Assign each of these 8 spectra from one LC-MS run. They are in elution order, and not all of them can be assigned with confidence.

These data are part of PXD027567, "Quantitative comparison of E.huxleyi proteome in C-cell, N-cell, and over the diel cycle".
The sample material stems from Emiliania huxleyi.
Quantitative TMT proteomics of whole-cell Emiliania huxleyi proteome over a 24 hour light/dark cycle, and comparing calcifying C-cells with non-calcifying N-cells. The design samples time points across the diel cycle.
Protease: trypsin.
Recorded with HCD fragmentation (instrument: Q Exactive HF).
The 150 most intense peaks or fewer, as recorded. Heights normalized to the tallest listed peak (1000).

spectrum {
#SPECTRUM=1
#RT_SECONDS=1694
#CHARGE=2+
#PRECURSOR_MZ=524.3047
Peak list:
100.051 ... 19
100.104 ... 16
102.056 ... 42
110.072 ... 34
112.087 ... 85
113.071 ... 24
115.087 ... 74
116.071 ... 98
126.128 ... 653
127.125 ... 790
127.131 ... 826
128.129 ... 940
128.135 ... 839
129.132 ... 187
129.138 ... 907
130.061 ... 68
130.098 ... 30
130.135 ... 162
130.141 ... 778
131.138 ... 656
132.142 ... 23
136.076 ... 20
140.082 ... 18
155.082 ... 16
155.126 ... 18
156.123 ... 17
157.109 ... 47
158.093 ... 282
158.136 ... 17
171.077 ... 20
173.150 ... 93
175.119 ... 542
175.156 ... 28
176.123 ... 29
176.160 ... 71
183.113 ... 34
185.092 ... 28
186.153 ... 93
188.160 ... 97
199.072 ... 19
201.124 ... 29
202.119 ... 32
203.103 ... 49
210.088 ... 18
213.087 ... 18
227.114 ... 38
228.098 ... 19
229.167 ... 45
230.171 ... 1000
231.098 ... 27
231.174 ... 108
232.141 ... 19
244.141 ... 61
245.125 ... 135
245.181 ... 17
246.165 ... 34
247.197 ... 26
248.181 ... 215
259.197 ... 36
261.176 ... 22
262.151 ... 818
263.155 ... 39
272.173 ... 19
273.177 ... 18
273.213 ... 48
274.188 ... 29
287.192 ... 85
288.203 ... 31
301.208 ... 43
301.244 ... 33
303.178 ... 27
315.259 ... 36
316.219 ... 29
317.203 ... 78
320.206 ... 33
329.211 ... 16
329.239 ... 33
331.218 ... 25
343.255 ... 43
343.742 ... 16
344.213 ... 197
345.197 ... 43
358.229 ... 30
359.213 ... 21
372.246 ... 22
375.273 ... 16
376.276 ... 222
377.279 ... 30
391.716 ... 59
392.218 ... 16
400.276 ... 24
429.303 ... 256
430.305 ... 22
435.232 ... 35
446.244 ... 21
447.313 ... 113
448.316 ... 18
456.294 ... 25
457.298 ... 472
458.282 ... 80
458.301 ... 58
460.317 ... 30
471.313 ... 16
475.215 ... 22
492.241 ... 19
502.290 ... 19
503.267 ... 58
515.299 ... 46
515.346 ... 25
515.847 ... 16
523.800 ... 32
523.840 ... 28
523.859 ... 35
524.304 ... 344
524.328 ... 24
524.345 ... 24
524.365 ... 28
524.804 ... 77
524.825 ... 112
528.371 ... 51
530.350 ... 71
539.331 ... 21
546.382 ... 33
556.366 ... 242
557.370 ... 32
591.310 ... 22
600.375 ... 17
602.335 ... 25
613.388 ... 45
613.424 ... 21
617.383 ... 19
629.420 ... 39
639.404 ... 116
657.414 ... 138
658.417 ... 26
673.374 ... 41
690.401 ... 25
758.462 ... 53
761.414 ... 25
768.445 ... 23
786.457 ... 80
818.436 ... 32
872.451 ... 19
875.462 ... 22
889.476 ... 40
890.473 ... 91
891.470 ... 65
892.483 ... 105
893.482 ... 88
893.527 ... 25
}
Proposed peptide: (tmt)-GGIVTESR
Confidence: 0.90
PTMs: a TMT 6/10/11-plex tag on the N-terminus; Bond coverage: 7 of 7
Matched peaks:
whole tag: 230.171
tag reporter: 128.129
tag reporter: 129.138
tag reporter: 128.135
tag reporter: 127.131
y2: 262.151
tag reporter: 127.125
tag reporter: 130.141
tag reporter: 131.138
tag reporter: 126.128
y1: 175.119
b3: 457.298
precursor 2+: 524.304
y1-NH3: 158.093
a3: 429.303
b4: 556.366
b2: 344.213
tag reporter: 129.132
tag reporter: 130.135
b5: 657.414
y2-NH3: 245.125
b5-H2O: 639.404
whole tag 13C: 231.174
b1: 287.192
immonium R-NH3: 112.087
b6: 786.457
y2-H2O: 244.141
b3 13C: 458.301
a6: 758.462
a4: 528.371
internal TE-CO: 203.103
y1-H2O: 157.109
precursor-H2O 2+: 515.299
immonium E: 102.056
y2 13C: 263.155
a5: 629.420
a1: 259.197
internal VT-H2O: 183.113
b4 13C: 557.370
y1 13C: 176.123
a2: 316.219
internal VT: 201.124
internal TE: 231.098
b5 13C: 658.417
y7: 761.414
tag reporter 13C: 132.142
b6-H2O: 768.445
a3 13C: 430.305
y5: 591.310
y4-NH3: 475.215
y4: 492.241
internal TE-H2O: 213.087

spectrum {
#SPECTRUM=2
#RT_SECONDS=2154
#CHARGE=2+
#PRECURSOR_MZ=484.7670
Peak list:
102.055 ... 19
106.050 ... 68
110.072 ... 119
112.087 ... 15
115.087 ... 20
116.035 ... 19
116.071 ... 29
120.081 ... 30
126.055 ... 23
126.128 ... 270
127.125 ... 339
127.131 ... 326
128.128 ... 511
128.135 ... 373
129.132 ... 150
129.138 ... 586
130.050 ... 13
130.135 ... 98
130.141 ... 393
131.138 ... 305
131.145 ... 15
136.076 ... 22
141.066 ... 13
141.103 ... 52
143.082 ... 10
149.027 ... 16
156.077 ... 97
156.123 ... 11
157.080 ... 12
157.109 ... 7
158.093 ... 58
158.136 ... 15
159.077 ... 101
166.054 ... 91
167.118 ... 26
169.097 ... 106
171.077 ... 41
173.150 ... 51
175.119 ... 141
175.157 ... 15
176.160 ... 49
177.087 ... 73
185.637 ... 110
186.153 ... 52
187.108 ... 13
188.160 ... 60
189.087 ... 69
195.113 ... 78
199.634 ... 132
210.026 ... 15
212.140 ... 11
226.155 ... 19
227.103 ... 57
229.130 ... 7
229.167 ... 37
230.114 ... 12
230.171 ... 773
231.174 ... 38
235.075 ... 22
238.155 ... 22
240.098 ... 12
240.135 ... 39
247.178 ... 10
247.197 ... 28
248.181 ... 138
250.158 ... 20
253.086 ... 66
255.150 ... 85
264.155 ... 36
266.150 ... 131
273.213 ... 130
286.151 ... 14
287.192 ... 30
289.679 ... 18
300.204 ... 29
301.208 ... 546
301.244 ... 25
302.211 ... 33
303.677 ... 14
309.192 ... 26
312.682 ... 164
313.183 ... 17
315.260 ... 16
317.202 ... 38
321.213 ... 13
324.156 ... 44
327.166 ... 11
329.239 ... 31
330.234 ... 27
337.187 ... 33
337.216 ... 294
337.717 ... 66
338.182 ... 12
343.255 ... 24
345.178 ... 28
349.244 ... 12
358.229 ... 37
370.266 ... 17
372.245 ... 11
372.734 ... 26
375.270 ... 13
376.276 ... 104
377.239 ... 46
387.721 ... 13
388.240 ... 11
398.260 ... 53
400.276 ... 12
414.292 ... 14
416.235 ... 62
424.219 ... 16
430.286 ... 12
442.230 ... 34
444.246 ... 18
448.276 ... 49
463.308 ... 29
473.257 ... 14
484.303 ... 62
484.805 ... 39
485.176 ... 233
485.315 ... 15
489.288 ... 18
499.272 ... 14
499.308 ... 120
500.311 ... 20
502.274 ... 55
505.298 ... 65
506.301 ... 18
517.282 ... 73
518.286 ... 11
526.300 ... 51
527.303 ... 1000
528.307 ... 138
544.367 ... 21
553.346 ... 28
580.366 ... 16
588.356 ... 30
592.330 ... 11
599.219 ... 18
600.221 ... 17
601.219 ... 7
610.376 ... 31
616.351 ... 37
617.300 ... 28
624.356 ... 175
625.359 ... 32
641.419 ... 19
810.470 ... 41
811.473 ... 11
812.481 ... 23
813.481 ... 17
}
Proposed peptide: (tmt)-APEPPAAS
Confidence: 0.70
Matched peaks:
b3: 527.303
whole tag: 230.171
tag reporter: 129.138
b1: 301.208
tag reporter: 128.128
tag reporter: 130.141
tag reporter: 128.135
tag reporter: 127.125
tag reporter: 127.131
tag reporter: 131.138
tag reporter: 126.128
b4: 624.356
tag reporter: 129.132
b3 13C: 528.307
internal PPA: 266.150
a1: 273.213
a3: 499.308
y2-H2O: 159.077
tag reporter: 130.135
y2: 177.087
y1: 106.050
b2: 398.260
internal PEP: 324.156
internal PAA: 240.135
whole tag 13C: 231.174
y5: 442.230
internal PPAA: 337.187
b1 13C: 302.211
b4 13C: 625.359
y4: 345.178
a3 13C: 500.311
immonium E: 102.055
a2: 370.266
y5-H2O: 424.219
tag reporter: 131.145
y3-H2O: 230.114
y4-H2O: 327.166

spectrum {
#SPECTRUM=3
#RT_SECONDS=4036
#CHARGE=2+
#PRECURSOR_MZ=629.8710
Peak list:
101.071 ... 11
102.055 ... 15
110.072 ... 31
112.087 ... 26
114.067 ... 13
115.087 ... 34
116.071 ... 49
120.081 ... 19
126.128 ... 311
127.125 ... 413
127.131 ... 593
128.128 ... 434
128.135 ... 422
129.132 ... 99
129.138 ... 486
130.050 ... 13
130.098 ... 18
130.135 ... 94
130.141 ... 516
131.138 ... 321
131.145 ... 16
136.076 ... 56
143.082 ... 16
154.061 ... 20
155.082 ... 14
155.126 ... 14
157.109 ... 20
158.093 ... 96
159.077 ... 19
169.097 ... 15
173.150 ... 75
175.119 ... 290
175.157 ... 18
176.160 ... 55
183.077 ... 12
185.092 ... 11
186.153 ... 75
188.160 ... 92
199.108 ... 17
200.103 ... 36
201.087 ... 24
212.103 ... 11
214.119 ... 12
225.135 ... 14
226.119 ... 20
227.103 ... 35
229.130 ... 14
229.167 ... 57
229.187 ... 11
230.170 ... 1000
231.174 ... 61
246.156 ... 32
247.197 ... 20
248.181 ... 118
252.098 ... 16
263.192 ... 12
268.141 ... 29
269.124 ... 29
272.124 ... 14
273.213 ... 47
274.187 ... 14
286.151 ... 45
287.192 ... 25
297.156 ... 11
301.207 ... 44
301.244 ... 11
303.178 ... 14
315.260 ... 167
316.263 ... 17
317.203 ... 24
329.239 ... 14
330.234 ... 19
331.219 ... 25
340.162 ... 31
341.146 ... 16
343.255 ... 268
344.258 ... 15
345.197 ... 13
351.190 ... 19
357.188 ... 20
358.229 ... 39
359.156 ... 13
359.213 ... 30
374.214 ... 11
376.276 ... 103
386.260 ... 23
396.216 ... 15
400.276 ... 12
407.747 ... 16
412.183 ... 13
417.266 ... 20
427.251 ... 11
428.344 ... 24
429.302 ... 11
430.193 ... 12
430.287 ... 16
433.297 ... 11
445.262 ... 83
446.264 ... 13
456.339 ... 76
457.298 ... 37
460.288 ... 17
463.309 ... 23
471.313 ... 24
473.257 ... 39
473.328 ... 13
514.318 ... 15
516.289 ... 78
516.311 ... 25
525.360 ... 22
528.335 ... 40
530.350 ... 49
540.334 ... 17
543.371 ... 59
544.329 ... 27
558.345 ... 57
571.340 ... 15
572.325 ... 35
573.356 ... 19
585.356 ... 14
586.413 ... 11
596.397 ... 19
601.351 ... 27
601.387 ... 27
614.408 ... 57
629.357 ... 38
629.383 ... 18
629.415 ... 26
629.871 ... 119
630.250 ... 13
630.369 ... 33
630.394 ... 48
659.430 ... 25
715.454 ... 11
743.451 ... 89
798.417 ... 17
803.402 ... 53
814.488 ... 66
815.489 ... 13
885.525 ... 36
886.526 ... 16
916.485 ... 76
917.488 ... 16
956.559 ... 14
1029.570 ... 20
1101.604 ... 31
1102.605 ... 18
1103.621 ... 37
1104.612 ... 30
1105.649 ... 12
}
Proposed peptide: (tmt)-LISAEAAAQR
Confidence: 0.99
PTMs: a TMT 6/10/11-plex tag on the N-terminus; Bond coverage: 9 of 9
Matched peaks:
whole tag: 230.170
tag reporter: 127.131
tag reporter: 130.141
tag reporter: 129.138
tag reporter: 128.128
tag reporter: 128.135
tag reporter: 127.125
tag reporter: 131.138
tag reporter: 126.128
y1: 175.119
b1: 343.255
a1: 315.260
precursor 2+: 629.871
tag reporter: 129.132
y1-NH3: 158.093
tag reporter: 130.135
b5: 743.451
y5: 516.289
y9: 916.485
b2: 456.339
b6: 814.488
whole tag 13C: 231.174
b3: 543.371
b4: 614.408
y8: 803.402
y2-NH3: 286.151
b7: 885.525
precursor 2+ 13C: 630.369
immonium R-NH3: 112.087
a2: 428.344
b3-H2O: 525.360
y1-H2O: 157.109
y3-NH3: 357.188
b4-H2O: 596.397
a1 13C: 316.263
tag reporter: 131.145
b7 13C: 886.526
y9 13C: 917.488
immonium E: 102.055
b1 13C: 344.258
internal AEA: 272.124
y2: 303.178
b8: 956.559
b6 13C: 815.489
internal SAEA: 359.156
internal AAA: 214.119
a5: 715.454
immonium Q: 101.071
y3: 374.214
a4: 586.413

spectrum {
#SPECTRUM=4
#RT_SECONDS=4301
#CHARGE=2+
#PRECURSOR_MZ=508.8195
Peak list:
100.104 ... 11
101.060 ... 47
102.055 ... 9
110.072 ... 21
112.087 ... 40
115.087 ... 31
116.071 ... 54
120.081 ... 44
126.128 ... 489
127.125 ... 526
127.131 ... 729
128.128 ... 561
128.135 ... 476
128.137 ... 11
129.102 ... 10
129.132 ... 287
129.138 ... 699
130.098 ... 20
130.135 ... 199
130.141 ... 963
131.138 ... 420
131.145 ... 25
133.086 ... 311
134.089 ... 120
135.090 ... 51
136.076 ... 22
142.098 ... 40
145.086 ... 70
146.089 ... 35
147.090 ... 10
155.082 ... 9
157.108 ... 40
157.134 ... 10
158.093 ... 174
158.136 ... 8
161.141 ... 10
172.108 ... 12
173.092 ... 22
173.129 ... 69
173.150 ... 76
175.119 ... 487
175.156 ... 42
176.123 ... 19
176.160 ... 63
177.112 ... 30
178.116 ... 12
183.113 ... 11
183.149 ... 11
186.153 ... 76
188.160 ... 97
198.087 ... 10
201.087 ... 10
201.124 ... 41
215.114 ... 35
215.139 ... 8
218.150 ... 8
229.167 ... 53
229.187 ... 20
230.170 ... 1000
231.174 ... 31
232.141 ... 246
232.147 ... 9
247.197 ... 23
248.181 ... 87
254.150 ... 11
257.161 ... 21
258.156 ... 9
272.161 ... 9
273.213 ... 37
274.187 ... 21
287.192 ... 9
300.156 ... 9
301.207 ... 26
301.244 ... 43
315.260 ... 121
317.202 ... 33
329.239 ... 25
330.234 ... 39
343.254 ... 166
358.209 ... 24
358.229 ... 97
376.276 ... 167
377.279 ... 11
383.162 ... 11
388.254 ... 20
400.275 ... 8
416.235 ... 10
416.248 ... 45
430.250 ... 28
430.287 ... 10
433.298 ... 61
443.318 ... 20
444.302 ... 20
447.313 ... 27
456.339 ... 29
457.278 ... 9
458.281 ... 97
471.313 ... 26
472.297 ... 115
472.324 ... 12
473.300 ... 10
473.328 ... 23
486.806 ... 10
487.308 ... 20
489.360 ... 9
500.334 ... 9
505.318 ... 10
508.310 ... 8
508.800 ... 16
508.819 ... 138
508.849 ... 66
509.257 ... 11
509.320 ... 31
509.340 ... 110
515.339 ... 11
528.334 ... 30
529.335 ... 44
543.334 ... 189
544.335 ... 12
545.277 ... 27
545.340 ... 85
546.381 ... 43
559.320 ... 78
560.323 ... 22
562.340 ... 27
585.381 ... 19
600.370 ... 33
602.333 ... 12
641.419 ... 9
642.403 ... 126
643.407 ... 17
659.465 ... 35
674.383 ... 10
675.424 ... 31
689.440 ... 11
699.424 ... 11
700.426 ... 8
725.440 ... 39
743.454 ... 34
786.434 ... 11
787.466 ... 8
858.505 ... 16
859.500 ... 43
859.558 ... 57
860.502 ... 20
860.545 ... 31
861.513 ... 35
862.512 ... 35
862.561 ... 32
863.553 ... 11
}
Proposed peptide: (tmt)-LEAVTVR
Confidence: 0.80
Matched peaks:
whole tag: 230.170
tag reporter: 130.141
tag reporter: 127.131
tag reporter: 129.138
tag reporter: 128.128
tag reporter: 127.125
tag reporter: 126.128
y1: 175.119
tag reporter: 128.135
tag reporter: 131.138
tag reporter: 129.132
tag reporter: 130.135
b3: 543.334
y1-NH3: 158.093
b1: 343.254
precursor 2+: 508.819
b4: 642.403
a1: 315.260
b2: 472.297
y5: 545.340
y1-H2O: 157.108
immonium R-NH3: 112.087
b5-H2O: 725.440
b5: 743.454
whole tag 13C: 231.174
precursor 2+ 13C: 509.320
tag reporter: 131.145
y3-NH3: 358.209
y2: 274.187
y2-NH3: 257.161
a2: 444.302
y1 13C: 176.123
b4 13C: 643.407
b3 13C: 544.335
tag reporter: 128.137
internal AVT-H2O: 254.150
a3: 515.339
b2 13C: 473.300
y6: 674.383
internal AVT: 272.161
immonium E: 102.055
internal EAV: 300.156
y4-NH3: 457.278

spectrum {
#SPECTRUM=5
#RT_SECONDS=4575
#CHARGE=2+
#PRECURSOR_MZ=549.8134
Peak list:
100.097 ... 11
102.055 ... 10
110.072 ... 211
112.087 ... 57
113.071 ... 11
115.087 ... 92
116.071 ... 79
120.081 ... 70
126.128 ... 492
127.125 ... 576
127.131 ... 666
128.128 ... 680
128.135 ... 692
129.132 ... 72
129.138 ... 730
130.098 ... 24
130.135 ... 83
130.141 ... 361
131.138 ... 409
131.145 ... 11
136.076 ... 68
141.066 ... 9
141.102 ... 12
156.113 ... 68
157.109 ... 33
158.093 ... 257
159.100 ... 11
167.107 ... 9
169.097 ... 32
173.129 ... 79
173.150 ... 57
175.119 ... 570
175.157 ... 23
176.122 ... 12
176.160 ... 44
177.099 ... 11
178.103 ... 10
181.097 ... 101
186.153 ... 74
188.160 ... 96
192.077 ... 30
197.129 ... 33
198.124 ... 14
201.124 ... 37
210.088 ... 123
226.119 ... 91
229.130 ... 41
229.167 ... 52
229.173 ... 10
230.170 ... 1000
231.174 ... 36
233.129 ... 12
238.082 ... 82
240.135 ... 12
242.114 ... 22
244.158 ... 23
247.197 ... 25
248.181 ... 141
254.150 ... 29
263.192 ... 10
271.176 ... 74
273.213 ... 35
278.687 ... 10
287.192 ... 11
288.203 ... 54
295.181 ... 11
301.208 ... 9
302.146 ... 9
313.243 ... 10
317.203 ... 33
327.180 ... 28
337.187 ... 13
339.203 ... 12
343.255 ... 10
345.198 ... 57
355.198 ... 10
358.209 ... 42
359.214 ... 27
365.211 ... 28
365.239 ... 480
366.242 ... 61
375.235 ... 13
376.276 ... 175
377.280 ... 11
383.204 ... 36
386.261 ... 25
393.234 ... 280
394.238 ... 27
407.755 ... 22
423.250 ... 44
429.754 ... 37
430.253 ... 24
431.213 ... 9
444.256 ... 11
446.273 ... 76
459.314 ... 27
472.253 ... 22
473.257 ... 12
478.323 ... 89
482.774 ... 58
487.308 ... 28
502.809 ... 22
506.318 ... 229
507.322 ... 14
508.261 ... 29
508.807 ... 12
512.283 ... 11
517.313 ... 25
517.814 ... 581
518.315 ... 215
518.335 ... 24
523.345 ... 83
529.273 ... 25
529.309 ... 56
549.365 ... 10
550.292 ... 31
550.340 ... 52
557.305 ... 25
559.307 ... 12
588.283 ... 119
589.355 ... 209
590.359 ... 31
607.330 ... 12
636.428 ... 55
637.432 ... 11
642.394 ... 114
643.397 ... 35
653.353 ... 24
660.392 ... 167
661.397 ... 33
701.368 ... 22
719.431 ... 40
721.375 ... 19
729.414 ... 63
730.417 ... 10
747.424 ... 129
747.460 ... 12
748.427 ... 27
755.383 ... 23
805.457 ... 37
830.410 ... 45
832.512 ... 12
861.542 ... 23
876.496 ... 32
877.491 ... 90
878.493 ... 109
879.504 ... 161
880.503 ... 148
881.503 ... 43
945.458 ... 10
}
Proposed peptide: none found

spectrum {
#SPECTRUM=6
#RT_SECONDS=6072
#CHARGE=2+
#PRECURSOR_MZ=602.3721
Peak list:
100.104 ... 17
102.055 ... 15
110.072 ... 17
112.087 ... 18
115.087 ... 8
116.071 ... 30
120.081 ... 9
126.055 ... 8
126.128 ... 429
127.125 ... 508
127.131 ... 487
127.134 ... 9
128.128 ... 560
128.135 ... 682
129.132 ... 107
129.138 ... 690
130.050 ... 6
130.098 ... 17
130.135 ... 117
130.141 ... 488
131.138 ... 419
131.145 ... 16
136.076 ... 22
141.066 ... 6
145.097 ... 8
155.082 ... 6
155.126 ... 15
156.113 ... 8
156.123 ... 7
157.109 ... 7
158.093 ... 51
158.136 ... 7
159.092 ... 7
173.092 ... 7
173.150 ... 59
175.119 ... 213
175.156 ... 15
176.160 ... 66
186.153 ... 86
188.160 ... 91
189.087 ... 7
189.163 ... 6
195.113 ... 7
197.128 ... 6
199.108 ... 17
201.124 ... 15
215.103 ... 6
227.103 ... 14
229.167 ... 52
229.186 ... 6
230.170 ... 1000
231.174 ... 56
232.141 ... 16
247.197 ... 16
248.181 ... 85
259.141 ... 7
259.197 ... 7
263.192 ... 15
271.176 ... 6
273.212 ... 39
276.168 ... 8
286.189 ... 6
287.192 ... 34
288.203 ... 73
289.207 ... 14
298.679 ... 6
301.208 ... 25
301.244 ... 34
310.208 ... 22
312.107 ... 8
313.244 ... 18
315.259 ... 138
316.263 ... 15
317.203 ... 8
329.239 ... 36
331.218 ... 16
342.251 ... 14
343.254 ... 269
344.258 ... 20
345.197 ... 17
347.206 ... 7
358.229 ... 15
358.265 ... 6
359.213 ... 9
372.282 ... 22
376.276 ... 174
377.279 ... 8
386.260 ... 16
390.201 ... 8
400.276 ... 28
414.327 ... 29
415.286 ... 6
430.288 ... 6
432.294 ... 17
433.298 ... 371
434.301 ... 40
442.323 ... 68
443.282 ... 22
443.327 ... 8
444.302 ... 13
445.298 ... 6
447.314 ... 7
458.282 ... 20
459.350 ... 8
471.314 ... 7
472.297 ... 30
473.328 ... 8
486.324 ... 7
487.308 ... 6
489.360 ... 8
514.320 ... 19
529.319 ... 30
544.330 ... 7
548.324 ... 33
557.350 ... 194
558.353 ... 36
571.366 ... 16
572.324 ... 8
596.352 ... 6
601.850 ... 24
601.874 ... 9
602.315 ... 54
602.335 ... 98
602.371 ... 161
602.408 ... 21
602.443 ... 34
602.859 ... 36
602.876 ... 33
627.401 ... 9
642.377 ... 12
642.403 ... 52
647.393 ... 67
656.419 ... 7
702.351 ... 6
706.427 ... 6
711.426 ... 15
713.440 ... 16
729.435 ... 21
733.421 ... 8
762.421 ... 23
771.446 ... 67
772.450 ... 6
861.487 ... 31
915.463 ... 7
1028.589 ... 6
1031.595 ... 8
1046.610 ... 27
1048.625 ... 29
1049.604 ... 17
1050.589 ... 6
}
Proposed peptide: (tmt)-LVDVDGK(tmt)
Confidence: 0.90
PTMs: a TMT 6/10/11-plex tag on the N-terminus and a TMT 6/10/11-plex tag on K7; Bond coverage: 6 of 6
Matched peaks:
whole tag: 230.170
tag reporter: 129.138
tag reporter: 128.135
tag reporter: 128.128
tag reporter: 127.125
tag reporter: 130.141
tag reporter: 127.131
tag reporter: 126.128
tag reporter: 131.138
y2: 433.298
b1: 343.254
b3: 557.350
y1: 376.276
precursor 2+: 602.371
a1: 315.259
tag reporter: 130.135
tag reporter: 129.132
b2: 442.323
y4: 647.393
b5: 771.446
whole tag 13C: 231.174
y2 13C: 434.301
b3 13C: 558.353
y3: 548.324
y6: 861.487
a2: 414.327
y5: 762.421
b1 13C: 344.258
tag reporter: 131.145
a1 13C: 316.263
tag reporter: 127.134
y1 13C: 377.279
b2 13C: 443.327
b4: 656.419
b5 13C: 772.450
y2-H2O: 415.286
y1-H2O: 358.265

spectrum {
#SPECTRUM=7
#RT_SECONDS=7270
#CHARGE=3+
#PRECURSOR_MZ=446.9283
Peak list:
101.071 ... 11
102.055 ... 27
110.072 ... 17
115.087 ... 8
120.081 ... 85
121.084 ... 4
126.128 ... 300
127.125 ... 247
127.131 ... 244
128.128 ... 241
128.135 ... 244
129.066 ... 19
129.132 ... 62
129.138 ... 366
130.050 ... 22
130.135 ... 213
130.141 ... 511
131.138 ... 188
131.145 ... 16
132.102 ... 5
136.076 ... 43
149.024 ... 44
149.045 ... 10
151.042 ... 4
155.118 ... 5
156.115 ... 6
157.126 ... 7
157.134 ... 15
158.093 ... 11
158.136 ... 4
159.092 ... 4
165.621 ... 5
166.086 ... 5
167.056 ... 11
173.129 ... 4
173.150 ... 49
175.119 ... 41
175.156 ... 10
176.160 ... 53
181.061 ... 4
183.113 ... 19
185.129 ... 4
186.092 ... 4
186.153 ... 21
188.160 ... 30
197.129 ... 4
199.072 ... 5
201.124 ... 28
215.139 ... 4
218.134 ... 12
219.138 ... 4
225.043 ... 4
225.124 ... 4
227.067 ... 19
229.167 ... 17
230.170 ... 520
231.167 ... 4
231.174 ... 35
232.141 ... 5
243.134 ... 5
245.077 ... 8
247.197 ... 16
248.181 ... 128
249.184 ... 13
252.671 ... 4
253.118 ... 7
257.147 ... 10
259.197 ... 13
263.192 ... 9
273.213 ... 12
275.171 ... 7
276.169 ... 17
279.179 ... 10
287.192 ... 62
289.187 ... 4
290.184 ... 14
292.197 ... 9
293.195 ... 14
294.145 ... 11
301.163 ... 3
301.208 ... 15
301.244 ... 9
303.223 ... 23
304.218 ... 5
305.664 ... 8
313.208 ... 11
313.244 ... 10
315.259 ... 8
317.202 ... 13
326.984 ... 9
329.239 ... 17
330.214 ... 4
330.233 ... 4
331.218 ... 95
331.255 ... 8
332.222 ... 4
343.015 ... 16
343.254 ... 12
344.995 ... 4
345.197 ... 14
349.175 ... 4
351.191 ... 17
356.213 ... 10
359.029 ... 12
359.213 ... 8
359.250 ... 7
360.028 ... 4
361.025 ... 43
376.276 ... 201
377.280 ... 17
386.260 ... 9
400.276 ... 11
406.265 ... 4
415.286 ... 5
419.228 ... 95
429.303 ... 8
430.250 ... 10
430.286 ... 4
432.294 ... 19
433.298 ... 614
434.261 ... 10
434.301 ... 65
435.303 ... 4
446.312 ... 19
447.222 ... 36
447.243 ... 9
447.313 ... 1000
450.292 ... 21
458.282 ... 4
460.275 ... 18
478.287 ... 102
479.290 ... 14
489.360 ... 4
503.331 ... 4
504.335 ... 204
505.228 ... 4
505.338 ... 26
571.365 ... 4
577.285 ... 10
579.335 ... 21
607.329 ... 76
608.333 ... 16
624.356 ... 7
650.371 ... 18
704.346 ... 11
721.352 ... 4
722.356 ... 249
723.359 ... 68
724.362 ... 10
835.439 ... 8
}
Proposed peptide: no reliable match

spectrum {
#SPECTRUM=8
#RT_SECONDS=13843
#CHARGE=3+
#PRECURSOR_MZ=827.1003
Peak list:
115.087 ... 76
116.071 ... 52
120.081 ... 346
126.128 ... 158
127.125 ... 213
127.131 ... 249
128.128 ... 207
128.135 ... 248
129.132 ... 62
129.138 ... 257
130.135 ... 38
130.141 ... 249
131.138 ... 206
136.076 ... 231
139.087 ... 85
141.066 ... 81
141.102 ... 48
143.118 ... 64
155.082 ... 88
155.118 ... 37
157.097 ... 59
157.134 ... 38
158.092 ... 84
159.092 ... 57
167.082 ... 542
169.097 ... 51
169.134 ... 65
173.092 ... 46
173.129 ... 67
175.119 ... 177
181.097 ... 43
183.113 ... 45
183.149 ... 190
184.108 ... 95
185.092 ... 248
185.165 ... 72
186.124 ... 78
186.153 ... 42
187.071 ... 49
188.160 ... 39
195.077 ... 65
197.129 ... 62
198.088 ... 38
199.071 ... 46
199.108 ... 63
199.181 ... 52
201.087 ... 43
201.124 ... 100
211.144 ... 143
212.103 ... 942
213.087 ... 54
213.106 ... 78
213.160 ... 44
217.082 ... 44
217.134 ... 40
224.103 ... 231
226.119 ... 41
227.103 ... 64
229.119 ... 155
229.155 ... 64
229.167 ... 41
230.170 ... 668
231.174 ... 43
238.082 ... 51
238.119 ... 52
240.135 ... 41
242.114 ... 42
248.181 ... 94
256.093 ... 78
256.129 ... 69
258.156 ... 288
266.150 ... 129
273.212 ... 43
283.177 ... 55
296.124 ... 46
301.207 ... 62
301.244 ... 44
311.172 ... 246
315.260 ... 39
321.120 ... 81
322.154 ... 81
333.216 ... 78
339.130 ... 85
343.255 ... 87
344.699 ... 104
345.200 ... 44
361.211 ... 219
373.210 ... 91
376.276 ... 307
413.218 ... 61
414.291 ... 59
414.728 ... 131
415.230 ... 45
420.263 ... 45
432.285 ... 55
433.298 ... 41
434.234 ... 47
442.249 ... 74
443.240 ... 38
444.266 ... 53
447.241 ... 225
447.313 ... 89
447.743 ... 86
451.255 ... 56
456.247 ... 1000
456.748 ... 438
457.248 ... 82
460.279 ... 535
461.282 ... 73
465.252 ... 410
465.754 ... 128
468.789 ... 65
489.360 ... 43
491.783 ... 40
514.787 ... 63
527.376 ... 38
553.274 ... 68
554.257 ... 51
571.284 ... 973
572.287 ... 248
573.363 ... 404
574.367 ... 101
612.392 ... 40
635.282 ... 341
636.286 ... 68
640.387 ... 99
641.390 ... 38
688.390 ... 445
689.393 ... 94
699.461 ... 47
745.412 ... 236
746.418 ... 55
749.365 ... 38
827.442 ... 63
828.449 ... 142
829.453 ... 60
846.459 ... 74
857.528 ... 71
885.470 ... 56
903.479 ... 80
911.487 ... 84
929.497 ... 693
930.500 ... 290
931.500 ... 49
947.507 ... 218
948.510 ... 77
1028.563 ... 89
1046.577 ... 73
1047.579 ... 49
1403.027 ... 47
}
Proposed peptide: (tmt)-MVLDGTTVLLPNVFDPSEM(ox)R
Confidence: 0.99
PTMs: a TMT 6/10/11-plex tag on the N-terminus and oxidation on M19; Bond coverage: 11 of 19
Matched peaks:
y5-CH4SO: 571.284
b7-H2O: 929.497
whole tag: 230.170
b2: 460.279
b4: 688.390
b3: 573.363
immonium F: 120.081
y5: 635.282
b7-H2O 13C: 930.500
y2-CH4SO: 258.156
tag reporter: 129.138
tag reporter: 130.141
tag reporter: 127.131
y5-CH4SO 13C: 572.287
tag reporter: 128.135
internal PNV: 311.172
b5: 745.412
b1: 361.211
b7: 947.507
tag reporter: 127.125
tag reporter: 128.128
tag reporter: 131.138
y1: 175.119
tag reporter: 126.128
b3 13C: 574.367
b4 13C: 689.393
b8-H2O: 1028.563
y1-NH3: 158.092
y2: 322.154
a1: 333.216
b7 13C: 948.510
b6: 846.459
b8: 1046.577
b2 13C: 461.282
y5 13C: 636.286
tag reporter: 129.132
b5 13C: 746.418
a2: 432.285
b8 13C: 1047.579
b7-H2O 13C2: 931.500
whole tag 13C: 231.174
tag reporter: 130.135